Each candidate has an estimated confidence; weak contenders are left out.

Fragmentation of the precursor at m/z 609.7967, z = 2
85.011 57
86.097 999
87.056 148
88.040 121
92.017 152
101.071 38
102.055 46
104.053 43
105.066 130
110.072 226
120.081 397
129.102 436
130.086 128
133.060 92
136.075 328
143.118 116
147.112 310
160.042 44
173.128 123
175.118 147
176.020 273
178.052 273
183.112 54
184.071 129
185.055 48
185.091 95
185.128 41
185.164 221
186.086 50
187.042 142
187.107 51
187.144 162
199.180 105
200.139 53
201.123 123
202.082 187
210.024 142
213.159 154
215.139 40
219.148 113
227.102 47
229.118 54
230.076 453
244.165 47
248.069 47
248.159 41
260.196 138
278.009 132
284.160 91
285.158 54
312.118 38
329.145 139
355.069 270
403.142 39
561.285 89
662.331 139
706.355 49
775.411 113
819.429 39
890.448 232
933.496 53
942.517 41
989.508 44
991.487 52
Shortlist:
- NDVDLTADDLK - 99%
Modifications: none | Monoisotopic mass: 1217.5776 Da | Error: +1.1 ppm | Measured neutral mass: 1217.579 Da | Order not fixed by the main ion series: N1-D2, A7-D9
Fragment assignments:
85.011 57 ?
86.097 999 immonium L/I
87.056 148 a(1)
88.040 121 immonium D
92.017 152 ?
101.071 38 ?
102.055 46 ?
104.053 43 ?
105.066 130 ?
110.072 226 ?
120.081 397 ?
129.102 436 y(1)-H2O
130.086 128 y(1)-NH3
133.060 92 ?
136.075 328 ?
143.118 116 ?
147.112 310 y(1)
160.042 44 ?
173.128 123 ?
175.118 147 ?
176.020 273 ?
178.052 273 ?
183.112 54 ?
184.071 129 ?
185.055 48 ?
185.091 95 ?
185.128 41 ?
185.164 221 ?
186.086 50 ?
187.042 142 ?
187.107 51 ?
187.144 162 ?
199.180 105 ?
200.139 53 ?
201.123 123 ?
202.082 187 a(2)
210.024 142 ?
213.159 154 ?
215.139 40 ?
219.148 113 ?
227.102 47 ?
229.118 54 ?
230.076 453 b(2)
244.165 47 ?
248.069 47 ?
248.159 41 ?
260.196 138 y(2)
278.009 132 ?
284.160 91 ?
285.158 54 ?
312.118 38 b(3)-NH3
329.145 139 b(3)
355.069 270 ?
403.142 39 internal TADD
561.285 89 y(5)
662.331 139 y(6)
706.355 49 ?
775.411 113 y(7)
819.429 39 ?
890.448 232 y(8)
933.496 53 ?
942.517 41 ?
989.508 44 y(9)
991.487 52 ?

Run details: Proteins were digested with trypsin. The instrument used was Q Exactive HF.